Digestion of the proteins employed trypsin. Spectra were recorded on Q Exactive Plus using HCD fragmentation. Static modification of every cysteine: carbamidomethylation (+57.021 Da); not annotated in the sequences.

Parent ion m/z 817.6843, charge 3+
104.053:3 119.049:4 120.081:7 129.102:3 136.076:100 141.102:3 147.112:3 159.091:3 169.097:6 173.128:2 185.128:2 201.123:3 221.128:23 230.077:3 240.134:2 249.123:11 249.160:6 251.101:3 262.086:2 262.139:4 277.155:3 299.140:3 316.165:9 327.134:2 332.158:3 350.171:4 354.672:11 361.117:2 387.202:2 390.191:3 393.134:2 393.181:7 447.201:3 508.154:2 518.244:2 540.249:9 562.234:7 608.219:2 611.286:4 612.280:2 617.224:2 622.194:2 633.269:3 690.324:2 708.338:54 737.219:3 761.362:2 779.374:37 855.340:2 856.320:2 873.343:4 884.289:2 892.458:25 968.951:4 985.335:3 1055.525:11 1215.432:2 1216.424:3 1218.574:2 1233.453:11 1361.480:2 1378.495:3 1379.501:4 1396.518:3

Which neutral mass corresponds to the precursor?
Evaluating 3 × (m/z − 1.00728) gives 2450.031 Da.

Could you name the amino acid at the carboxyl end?
That is lysine (K).

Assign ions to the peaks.
- M immonium, 104.053
- F immonium, 120.081
- y1-H2O, 129.102
- Y immonium, 136.076
- int AP-CO, 141.102
- y1, 147.112
- int AP, 169.097
- int IA, 185.128
- a2, 221.128
- int DN, 230.077
- int APA, 240.134
- b2, 249.123
- int YI-CO, 249.160
- int NM(+15.99), 262.086
- y2, 262.139
- int YI, 277.155
- int YY-CO, 299.140
- int PAF, 316.165
- int YY, 327.134
- b3-H2O, 332.158
- b3, 350.171
- y6²⁺, 354.672
- int MND, 361.117
- int APAF, 387.202
- y7²⁺, 390.191
- y3, 393.181
- int DNM(+15.99)M, 508.154
- y4, 540.249
- int PAFMD, 562.234
- y5, 611.286
- y6-H2O, 690.324
- y6, 708.338
- y7-H2O, 761.362
- y7, 779.374
- b7-H2O, 855.340
- b7-NH3, 856.320
- b7, 873.343
- y8, 892.458
- y9, 1055.525
- b10-NH3, 1216.424
- b10, 1233.453
- b11-H2O, 1378.495
- b11-NH3, 1379.501
- b11, 1396.518

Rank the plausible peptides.
TFTFDNM(+15.99)MNDYYIAPAFMDK
Probability correct: 99%

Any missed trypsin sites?
It has none.

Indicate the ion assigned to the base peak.
The ion at m/z 136.076 is Y immonium, corresponding to the immonium ion of tyrosine.

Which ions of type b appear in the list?
b2, b3, b7, b10 and b11.